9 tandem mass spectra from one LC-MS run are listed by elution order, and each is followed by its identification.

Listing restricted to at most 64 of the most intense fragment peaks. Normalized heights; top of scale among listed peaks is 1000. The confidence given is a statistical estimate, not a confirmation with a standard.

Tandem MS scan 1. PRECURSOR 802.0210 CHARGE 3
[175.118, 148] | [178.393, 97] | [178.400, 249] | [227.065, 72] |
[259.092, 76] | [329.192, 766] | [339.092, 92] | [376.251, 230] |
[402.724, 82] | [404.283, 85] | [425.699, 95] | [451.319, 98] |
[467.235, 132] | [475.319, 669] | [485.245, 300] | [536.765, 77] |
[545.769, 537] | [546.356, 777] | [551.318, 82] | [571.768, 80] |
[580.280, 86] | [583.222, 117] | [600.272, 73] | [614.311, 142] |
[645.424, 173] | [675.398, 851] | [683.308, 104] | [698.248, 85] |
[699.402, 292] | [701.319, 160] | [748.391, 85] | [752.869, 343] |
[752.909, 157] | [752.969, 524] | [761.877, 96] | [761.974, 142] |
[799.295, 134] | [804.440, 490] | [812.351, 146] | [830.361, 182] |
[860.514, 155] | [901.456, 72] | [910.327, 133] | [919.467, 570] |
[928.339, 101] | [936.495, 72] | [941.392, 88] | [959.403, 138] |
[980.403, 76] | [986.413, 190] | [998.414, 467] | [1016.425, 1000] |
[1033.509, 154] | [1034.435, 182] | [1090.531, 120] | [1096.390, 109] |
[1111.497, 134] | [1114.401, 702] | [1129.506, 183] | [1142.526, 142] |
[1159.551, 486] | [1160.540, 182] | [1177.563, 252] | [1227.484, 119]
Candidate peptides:
  [TMTpro]-AVAEEDNGSIGEETDSS[Phospho]PGR 90%
  [TMTpro]-AVAEEDNGSIGEETDS[Phospho]SPGR 10%
The peaks do not settle the modification site.
Annotated peaks (first sequence): {"y1": 175.118, "int(EE)": 259.092, "y3": 329.192, "b1": 376.251, "b2": 475.319, "y5-H3PO4": 485.245, "b3": 546.356, "y5": 583.222, "y6-H3PO4": 600.272, "b4": 675.398, "y6": 698.248, "y7-H3PO4": 701.319, "y7": 799.295, "b5": 804.440, "y8-H3PO4": 830.361, "b6-H2O": 901.456, "y8-H2O": 910.327, "b6": 919.467, "y8": 928.339, "y9-H3PO4": 959.403, "y10-H3PO4": 1016.425, "b7": 1033.509, "b8": 1090.531, "y10-H2O": 1096.390, "y10": 1114.401, "y11-H3PO4": 1129.506, "b9-H2O": 1159.551, "b9-NH3": 1160.540, "b9": 1177.563, "y11": 1227.484}

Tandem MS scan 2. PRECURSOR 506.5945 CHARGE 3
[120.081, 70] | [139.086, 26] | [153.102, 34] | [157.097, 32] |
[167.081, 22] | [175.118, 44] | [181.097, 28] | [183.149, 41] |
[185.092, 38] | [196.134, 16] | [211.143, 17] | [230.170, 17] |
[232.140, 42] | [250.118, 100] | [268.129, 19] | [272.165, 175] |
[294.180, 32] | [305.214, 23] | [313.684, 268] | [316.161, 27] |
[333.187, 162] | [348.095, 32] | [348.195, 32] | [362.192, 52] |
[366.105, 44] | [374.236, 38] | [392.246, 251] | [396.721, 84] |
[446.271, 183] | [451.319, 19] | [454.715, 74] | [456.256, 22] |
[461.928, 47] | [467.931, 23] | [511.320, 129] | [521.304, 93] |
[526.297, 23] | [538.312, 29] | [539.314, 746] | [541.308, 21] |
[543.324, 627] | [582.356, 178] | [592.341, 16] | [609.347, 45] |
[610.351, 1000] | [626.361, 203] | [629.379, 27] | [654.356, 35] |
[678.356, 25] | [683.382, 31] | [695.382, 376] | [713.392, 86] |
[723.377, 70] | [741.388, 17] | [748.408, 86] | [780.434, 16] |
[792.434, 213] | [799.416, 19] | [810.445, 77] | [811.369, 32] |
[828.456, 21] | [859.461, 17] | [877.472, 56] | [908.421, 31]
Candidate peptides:
  [TMTpro]-SFAPST[Phospho]PLTGR 98%
Annotated peaks: {"imm(F)": 120.081, "int(PS-CO)": 157.097, "int(PS-H2O)": 167.081, "y1": 175.118, "int(PL-CO)": 183.149, "int(PS)": 185.092, "int(PL)": 211.143, "y2": 232.140, "y5²⁺": 272.165, "whole tag": 305.214, "y6-H3PO4²⁺": 313.684, "y3-NH3": 316.161, "y3": 333.187, "int(PST[Phospho]-H2O)": 348.095, "int(PST[Phospho])": 366.105, "b1": 392.246, "y4": 446.271, "y8²⁺": 454.715, "a2": 511.320, "b2-H2O": 521.304, "y5-NH3": 526.297, "b2": 539.314, "y5": 543.324, "a3": 582.356, "b3-H2O": 592.341, "b3": 610.351, "y6-H3PO4": 626.361, "y7-H3PO4": 713.392, "y8-H3PO4": 810.445, "y7": 811.369, "b6-H3PO4": 877.472, "y8": 908.421}

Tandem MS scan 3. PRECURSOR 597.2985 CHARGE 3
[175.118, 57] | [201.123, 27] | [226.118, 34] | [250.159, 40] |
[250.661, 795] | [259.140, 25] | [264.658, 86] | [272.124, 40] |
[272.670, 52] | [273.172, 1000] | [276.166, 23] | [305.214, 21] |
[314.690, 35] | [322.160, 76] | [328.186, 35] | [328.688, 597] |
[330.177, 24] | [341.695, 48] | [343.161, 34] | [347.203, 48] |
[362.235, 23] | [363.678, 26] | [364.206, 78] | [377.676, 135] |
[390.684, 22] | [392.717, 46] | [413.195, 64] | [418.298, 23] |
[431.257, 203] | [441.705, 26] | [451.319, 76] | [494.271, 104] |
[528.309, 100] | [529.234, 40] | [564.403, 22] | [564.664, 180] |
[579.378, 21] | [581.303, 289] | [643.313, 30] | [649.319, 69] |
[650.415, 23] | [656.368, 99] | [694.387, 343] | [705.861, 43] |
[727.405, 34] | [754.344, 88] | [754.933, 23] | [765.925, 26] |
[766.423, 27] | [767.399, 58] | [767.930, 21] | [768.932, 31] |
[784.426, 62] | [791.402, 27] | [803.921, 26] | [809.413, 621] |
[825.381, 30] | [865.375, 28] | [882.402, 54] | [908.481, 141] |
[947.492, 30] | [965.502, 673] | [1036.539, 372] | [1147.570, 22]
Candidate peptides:
  [TMTpro]-GS[Phospho]PQAGVDLSFATR 99%
Annotated peaks: {"y1": 175.118, "int(LS)": 201.123, "int(PQ)": 226.118, "y2-NH3": 259.140, "int(GVD)": 272.124, "y2": 276.166, "whole tag": 305.214, "int(VDL)": 328.186, "y3-NH3": 330.177, "int(AGVD)": 343.161, "y3": 347.203, "b1": 362.235, "b2-H3PO4": 431.257, "y4": 494.271, "b3-H3PO4": 528.309, "b2": 529.234, "y5": 581.303, "b4-H3PO4": 656.368, "y6": 694.387, "b5-H3PO4": 727.405, "b4": 754.344, "b6-H3PO4": 784.426, "y7-H2O": 791.402, "y7": 809.413, "b5": 825.381, "b6-NH3": 865.375, "b6": 882.402, "y8": 908.481, "y9-H2O": 947.492, "y9": 965.502, "y10": 1036.539, "y11-NH3": 1147.570}

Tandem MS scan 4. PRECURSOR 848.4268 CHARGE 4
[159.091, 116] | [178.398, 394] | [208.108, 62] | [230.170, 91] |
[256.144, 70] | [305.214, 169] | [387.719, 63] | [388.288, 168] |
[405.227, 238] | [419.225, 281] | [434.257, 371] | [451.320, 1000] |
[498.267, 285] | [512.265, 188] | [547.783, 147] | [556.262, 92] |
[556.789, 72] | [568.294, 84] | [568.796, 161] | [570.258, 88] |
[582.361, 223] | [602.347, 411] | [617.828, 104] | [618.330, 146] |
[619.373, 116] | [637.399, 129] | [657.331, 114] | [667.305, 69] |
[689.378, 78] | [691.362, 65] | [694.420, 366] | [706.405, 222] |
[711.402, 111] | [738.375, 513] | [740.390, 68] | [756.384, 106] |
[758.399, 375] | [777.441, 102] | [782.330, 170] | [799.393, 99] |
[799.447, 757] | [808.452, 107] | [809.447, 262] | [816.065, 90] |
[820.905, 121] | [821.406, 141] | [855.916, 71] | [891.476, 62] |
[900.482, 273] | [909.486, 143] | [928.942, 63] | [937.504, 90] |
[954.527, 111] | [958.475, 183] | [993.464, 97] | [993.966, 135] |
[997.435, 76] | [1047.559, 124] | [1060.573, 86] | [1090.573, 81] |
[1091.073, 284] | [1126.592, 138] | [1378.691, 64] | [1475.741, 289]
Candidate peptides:
  [TMTpro]-EPASS[Phospho]PWASGEK[TMTpro]PPAGSEQDGWK[TMTpro] 98%
Annotated peaks: {"imm(W)": 159.091, "whole tag": 305.214, "y4²⁺": 405.227, "b1": 434.257, "y1": 451.320, "y7-H2O²⁺": 568.294, "b3": 602.347, "int(GEK[TMTpro])": 619.373, "y2": 637.399, "b4": 689.378, "y3": 694.420, "int(SGEK[TMTpro])": 706.405, "y11²⁺": 738.375, "b5-H3PO4": 758.399, "y4": 809.447, "b12-H3PO4²⁺": 909.486, "y5": 937.504, "y12²⁺": 954.527, "b12²⁺": 958.475, "y14²⁺": 1047.559, "y15²⁺": 1091.073, "y16²⁺": 1126.592, "y10": 1378.691, "y11": 1475.741}

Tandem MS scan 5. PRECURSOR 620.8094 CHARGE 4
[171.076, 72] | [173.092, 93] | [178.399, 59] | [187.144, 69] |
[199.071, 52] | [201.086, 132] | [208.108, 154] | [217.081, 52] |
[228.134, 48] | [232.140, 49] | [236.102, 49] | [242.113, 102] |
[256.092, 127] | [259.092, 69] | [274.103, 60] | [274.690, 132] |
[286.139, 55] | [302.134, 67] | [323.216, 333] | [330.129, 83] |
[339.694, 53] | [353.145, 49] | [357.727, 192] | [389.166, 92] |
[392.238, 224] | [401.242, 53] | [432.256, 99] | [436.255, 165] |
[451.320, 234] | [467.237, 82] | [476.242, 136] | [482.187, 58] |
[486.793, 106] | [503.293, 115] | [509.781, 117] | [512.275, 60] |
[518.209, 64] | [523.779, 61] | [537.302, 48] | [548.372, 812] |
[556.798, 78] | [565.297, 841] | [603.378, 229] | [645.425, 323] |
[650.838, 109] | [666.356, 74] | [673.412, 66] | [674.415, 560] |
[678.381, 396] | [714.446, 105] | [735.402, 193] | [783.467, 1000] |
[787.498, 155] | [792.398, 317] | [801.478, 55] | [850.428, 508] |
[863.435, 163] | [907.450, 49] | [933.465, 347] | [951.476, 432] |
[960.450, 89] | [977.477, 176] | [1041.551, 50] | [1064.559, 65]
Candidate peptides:
  [TMTpro]-MEIGDTLSTAEESS[Phospho]PPK[TMTpro] 98%
Annotated peaks: {"int(TA)": 173.092, "int(DT-H2O)": 199.071, "int(AE)": 201.086, "int(DT)": 217.081, "int(GDT-H2O)": 256.092, "int(EE)": 259.092, "int(GDT)": 274.103, "y2²⁺": 274.690, "int(IGD)": 286.139, "int(TAE)": 302.134, "y3²⁺": 323.216, "int(AEE)": 330.129, "y4-H3PO4²⁺": 357.727, "int(STAE)": 389.166, "y5-H3PO4²⁺": 401.242, "b1": 436.255, "y1": 451.320, "a2": 537.302, "y2": 548.372, "b2": 565.297, "y3": 645.425, "b3": 678.381, "y4-H3PO4": 714.446, "b4": 735.402, "y5-H3PO4": 801.478, "b5": 850.428, "b6-H2O": 933.465, "b6": 951.476, "b7": 1064.559}

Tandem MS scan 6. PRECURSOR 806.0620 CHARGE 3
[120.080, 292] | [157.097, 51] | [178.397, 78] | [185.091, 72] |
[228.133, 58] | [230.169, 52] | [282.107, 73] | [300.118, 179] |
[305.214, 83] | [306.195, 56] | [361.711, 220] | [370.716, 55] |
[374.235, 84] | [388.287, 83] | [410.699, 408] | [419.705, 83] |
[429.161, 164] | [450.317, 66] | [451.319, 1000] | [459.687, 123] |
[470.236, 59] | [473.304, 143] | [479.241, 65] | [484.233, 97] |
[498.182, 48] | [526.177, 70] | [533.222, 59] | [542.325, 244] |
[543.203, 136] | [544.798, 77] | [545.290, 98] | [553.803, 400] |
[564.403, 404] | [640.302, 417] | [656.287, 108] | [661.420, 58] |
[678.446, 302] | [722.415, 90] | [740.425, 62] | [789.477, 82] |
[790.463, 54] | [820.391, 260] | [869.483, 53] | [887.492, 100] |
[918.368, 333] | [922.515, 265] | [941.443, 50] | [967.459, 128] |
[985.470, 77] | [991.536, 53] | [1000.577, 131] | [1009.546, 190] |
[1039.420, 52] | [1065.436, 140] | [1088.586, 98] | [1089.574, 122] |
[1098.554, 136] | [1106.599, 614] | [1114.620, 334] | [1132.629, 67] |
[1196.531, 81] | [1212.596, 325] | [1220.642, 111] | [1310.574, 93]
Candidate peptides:
  [TMTpro]-S[Phospho]VS[Phospho]PTFLNPSDENLK[TMTpro] 99%
Annotated peaks: {"imm(F)": 120.080, "int(PS-CO)": 157.097, "int(PS)": 185.091, "int(LN)": 228.133, "int(PSD-H2O)": 282.107, "int(PSD)": 300.118, "whole tag": 305.214, "int(PSDE)": 429.161, "y1": 451.319, "b2-H3PO4": 473.304, "int(PSDEN)": 543.203, "y7-H2O²⁺": 544.798, "y7-NH3²⁺": 545.290, "y7²⁺": 553.803, "y2": 564.403, "b3-H3PO4": 640.302, "int(PSDENL)": 656.287, "y3-NH3": 661.420, "y3": 678.446, "y4-H2O": 789.477, "y4-NH3": 790.463, "b5-H2O": 918.368, "y5": 922.515, "b6-H3PO4": 985.470, "y6-H2O": 991.536, "y6": 1009.546, "b6-H2O": 1065.436, "y7-H2O": 1088.586, "y7-NH3": 1089.574, "b7-H3PO4": 1098.554, "y7": 1106.599, "b7": 1196.531, "b8-H3PO4": 1212.596, "y8": 1220.642, "b8": 1310.574}

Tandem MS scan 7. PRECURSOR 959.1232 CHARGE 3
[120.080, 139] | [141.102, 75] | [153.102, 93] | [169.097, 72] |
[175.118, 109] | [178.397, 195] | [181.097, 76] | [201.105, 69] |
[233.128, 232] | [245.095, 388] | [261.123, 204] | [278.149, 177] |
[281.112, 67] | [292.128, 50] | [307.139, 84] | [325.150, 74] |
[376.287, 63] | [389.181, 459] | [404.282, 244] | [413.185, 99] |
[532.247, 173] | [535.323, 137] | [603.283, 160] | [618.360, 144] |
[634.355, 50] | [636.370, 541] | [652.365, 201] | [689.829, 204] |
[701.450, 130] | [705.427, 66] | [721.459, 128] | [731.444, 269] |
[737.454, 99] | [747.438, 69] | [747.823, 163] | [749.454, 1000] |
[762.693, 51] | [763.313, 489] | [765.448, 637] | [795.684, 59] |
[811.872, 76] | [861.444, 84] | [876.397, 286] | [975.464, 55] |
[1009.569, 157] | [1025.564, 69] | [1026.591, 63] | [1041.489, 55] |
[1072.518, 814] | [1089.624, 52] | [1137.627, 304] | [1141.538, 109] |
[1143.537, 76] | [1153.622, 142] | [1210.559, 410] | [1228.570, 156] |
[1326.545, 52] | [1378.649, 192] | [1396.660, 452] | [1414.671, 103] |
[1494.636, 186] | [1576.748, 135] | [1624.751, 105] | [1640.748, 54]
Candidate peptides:
  [TMTpro]-VMTIPYQPM[Oxidation]PASS[Phospho]PVIC[Carbamidomethyl]AGGQDR 90%
  [TMTpro]-VMTIPYQPM[Oxidation]PAS[Phospho]SPVIC[Carbamidomethyl]AGGQDR 5%
The peaks do not settle the modification site.
Annotated peaks (first sequence): {"int(PA-CO)": 141.102, "int(PA)": 169.097, "y1": 175.118, "int(PY-CO)": 233.128, "int(PM[Oxidation])": 245.095, "int(PY)": 261.123, "int(YQ)": 292.128, "a1": 376.287, "int(PYQ)": 389.181, "b1": 404.282, "int(PM[Oxidation]PA)": 413.185, "y5": 532.247, "b2": 535.323, "y6": 603.283, "b3-H2O": 618.360, "b3": 636.370, "a4": 721.459, "b4-H2O": 731.444, "y14²⁺": 747.823, "b4": 749.454, "y7": 763.313, "y8": 876.397, "y9": 975.464, "b6": 1009.569, "y10": 1072.518, "b7": 1137.627, "y11-H3PO4": 1141.538, "y12-H3PO4": 1228.570, "y12": 1326.545, "y14-H3PO4": 1396.660, "y14": 1494.636, "y16-H3PO4": 1640.748}

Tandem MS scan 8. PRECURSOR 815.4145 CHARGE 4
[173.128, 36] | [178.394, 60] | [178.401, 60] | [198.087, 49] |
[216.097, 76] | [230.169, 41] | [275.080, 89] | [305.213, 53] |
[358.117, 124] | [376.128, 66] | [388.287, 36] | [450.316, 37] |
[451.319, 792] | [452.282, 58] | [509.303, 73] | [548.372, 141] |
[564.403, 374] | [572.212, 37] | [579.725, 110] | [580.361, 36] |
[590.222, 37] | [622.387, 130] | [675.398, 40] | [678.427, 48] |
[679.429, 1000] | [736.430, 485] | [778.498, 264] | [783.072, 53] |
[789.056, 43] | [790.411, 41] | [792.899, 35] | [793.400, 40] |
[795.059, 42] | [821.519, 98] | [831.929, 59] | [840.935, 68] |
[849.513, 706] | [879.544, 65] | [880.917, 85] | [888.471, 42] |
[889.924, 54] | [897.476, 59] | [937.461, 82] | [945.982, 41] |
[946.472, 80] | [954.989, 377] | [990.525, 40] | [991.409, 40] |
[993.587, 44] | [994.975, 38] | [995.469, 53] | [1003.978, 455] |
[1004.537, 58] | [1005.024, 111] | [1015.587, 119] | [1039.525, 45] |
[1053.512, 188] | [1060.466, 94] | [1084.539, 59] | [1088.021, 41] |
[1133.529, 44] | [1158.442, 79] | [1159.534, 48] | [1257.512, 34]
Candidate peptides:
  [TMTpro]-FGINIPS[Phospho]PEHSNTIDVC[Carbamidomethyl]NTVDIK[TMTpro] 85%
  [TMTpro]-FGINIPSPEHS[Phospho]NTIDVC[Carbamidomethyl]NTVDIK[TMTpro] 10%
The peaks do not settle the modification site.
Annotated peaks (first sequence): {"int(NT-H2O)": 198.087, "int(NT)": 216.097, "int(C[Carbamidomethyl]N)": 275.080, "whole tag": 305.213, "int(C[Carbamidomethyl]NT-H2O)": 358.117, "int(C[Carbamidomethyl]NT)": 376.128, "y1": 451.319, "b1": 452.282, "b2": 509.303, "y2": 564.403, "b3": 622.387, "y3": 679.429, "b4": 736.430, "y4": 778.498, "b12-H3PO4²⁺": 790.411, "a5": 821.519, "b13-H3PO4²⁺": 840.935, "b5": 849.513, "y5": 879.544, "b13-H2O²⁺": 880.917, "b13²⁺": 889.924, "b14-H3PO4²⁺": 897.476, "b14-H2O²⁺": 937.461, "b14²⁺": 946.472, "b15-H3PO4²⁺": 954.989, "y6": 993.587, "b15-H2O²⁺": 994.975, "b15-NH3²⁺": 995.469, "b15²⁺": 1003.978, "b7-H3PO4": 1015.587, "b16²⁺": 1053.512, "b17-H3PO4²⁺": 1084.539, "b17²⁺": 1133.529}

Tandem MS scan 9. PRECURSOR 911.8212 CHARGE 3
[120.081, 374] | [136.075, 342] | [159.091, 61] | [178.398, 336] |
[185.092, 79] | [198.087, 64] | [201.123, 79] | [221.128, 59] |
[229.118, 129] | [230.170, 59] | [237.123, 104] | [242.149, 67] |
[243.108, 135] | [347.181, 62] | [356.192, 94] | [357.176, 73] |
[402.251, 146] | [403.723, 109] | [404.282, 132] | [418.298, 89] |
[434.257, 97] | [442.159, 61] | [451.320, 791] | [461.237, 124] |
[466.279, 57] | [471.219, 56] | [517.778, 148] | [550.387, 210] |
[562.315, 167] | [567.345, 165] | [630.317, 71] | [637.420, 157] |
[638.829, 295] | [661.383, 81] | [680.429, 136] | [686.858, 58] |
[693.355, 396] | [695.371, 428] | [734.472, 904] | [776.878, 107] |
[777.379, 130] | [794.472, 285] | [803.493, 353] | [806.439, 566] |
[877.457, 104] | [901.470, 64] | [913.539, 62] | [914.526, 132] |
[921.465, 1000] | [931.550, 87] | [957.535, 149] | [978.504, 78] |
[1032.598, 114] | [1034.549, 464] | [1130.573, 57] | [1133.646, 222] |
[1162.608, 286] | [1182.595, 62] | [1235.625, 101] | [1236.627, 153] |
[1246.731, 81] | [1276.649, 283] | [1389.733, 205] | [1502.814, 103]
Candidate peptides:
  [TMTpro]-EQMIDLQNLLTTQS[Phospho]PSVK[TMTpro] 99%
Annotated peaks: {"int(PS)": 185.092, "int(ID-CO)": 201.123, "int(ID)": 229.118, "int(LQ)": 242.149, "int(QN)": 243.108, "int(LQN)": 356.192, "int(DLQ)": 357.176, "y5-H3PO4²⁺": 402.251, "b1": 434.257, "y1": 451.320, "y6-H3PO4²⁺": 466.279, "int(DLQN)": 471.219, "y2": 550.387, "b2": 562.315, "y3": 637.420, "b3": 693.355, "y4": 734.472, "y5-H3PO4": 803.493, "b4": 806.439, "y5": 901.470, "b5": 921.465, "y6-H3PO4": 931.550, "y7-H3PO4": 1032.598, "b6": 1034.549, "y7": 1130.573, "y8-H3PO4": 1133.646, "b7": 1162.608, "y9-H3PO4": 1246.731, "b8": 1276.649, "b9": 1389.733, "b10": 1502.814}
Probable second peptide in the scan: [TMTpro]-VYINYYDMNAANVGWNNSTFA (3+, m/z 911.10): y2 237.123, b2 567.345, b3 680.429, b4 794.472, b5 957.535, b7 1235.625

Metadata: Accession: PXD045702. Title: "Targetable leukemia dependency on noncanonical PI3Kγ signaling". Organism(s): Homo sapiens. The study examines the dependency of acute leukemia cells on noncanonical PI3Kγ signaling, including PAK1 as a substrate, and the effects of the PI3Kγ inhibitor eganelisib. These runs are two injections of one TMTpro-18plex multiplexed phosphopeptide-enriched sample, so the conditions are mixed within each run. Conditions of this sample: extract: phosphopeptide enrichment (Fe-NTA). enzyme=trypsin. Instrument: Orbitrap Fusion Lumos, HCD.